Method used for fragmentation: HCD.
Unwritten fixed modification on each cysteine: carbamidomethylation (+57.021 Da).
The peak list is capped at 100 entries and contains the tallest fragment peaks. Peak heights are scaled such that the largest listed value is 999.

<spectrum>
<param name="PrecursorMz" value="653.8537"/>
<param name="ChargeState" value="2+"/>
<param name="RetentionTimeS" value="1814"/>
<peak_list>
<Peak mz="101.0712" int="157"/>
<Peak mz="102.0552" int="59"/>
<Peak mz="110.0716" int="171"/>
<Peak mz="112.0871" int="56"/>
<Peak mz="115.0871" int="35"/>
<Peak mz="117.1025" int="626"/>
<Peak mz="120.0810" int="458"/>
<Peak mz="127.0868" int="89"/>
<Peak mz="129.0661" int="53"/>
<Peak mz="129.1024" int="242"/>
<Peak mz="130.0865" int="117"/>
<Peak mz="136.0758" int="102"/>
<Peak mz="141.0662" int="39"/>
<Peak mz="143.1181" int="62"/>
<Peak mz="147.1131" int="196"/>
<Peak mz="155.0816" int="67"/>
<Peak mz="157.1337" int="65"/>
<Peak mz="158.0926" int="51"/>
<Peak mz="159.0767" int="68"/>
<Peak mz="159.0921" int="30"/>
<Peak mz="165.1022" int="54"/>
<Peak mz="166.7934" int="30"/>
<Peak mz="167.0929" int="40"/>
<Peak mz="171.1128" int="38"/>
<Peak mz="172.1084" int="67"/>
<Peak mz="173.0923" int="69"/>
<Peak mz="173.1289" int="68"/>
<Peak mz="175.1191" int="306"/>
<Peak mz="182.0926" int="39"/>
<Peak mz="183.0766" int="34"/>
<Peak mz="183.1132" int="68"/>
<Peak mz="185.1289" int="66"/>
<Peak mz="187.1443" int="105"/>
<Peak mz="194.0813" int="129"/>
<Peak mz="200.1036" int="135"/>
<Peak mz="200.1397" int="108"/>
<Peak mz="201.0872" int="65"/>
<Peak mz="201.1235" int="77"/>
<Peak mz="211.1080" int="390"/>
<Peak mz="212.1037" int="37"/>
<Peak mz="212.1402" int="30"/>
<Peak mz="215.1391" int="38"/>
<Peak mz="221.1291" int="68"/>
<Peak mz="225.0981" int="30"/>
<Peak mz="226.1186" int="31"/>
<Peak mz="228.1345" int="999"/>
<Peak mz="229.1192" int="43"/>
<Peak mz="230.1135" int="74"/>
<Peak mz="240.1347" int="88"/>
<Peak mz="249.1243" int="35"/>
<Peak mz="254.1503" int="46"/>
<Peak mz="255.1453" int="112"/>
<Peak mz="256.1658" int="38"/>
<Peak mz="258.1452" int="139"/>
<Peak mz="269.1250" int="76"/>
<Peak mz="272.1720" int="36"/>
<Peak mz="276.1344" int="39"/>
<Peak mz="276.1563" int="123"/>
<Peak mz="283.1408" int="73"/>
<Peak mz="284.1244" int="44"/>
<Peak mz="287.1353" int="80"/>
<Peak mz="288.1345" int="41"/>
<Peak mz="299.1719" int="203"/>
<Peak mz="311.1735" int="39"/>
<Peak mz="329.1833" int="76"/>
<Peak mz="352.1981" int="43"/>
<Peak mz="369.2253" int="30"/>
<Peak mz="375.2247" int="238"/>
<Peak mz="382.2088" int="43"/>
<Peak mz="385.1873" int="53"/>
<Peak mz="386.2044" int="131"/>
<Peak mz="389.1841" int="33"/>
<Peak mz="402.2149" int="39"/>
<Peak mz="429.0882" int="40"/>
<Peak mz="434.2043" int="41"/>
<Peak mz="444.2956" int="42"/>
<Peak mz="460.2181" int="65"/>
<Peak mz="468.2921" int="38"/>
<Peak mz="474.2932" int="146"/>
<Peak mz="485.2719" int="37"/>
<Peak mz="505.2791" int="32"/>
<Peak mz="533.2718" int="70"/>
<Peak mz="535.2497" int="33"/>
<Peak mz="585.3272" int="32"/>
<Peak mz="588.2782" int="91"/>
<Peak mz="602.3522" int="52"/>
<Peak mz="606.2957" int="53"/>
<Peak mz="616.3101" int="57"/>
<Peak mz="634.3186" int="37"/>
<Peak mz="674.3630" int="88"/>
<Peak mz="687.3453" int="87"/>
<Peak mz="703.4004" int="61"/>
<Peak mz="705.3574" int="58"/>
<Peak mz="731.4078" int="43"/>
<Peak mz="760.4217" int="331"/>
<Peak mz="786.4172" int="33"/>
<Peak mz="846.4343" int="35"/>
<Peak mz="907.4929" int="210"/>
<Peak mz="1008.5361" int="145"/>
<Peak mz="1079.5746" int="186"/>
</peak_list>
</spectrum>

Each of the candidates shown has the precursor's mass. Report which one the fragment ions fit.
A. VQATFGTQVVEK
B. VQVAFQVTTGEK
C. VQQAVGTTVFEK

Selected: A, VQATFGTQVVEK. How many b and y ions does each candidate match? 13 for A, 4 for B and 4 for C.

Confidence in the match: 0.99
Fragment matches:
ion	m/z
Q immonium	101.0712
E immonium	102.0552
F immonium	120.0810
y1-H2O	129.1024
y1-NH3	130.0865
internal-GT-H2O	141.0662
y1	147.1131
internal-AT-H2O	155.0816
internal-GT	159.0767
internal-QA-CO	172.1084
internal-AT	173.0923
internal-QA	200.1036
a2	200.1397
internal-VE-CO	201.1235
b2-NH3	211.1080
internal-TQ-H2O	212.1037
internal-TF-CO	221.1291
b2	228.1345
internal-VE	229.1192
internal-TQ	230.1135
internal-TF	249.1243
y2-H2O	258.1452
internal-GTQ-H2O	269.1250
y2	276.1563
internal-GTQ	287.1353
b3	299.1719
internal-TQV-H2O	311.1735
internal-TQV	329.1833
y3	375.2247
b4-H2O	382.2088
internal-GTQV	386.2044
internal-FGTQ	434.2043
y4	474.2932
y5-NH3	585.3272
y5	602.3522
b7-H2O	687.3453
y6	703.4004
b7	705.3574
y7	760.4217
y8	907.4929
y9	1008.5361
y10	1079.5746